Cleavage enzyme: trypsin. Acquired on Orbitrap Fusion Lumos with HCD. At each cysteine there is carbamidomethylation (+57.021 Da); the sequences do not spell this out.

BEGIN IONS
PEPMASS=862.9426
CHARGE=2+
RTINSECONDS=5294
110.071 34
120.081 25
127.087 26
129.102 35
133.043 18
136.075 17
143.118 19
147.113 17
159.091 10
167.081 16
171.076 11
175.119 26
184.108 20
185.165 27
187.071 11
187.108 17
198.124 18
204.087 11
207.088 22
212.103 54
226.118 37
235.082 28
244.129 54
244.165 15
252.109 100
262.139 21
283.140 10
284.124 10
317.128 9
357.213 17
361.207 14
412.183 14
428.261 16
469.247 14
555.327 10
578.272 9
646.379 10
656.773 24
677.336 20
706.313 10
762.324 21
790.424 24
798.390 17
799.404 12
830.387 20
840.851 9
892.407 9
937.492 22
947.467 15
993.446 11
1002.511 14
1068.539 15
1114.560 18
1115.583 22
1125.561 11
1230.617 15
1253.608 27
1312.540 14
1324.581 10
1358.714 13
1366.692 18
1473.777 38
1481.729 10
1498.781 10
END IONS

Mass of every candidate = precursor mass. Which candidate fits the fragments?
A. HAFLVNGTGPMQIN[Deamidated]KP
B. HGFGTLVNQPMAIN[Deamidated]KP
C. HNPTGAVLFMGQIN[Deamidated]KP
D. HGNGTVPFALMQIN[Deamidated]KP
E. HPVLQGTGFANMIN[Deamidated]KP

The answer is C.

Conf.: 98%
What each peak is: [(252.109, "b2"), (1473.777, "y14"), (110.071, "immonium H"), (235.082, "b2-NH3"), (1253.608, "b12"), (120.081, "immonium F"), (790.424, "b8"), (937.492, "b9"), (677.336, "b7"), (1366.692, "b13"), (357.213, "int. IN[Deamidated]K"), (1068.539, "b10"), (244.165, "y2"), (469.247, "b9^2"), (1358.714, "y13-H2O"), (1125.561, "b11"), (1481.729, "b14"), (578.272, "b6"), (317.128, "int. MGQ")]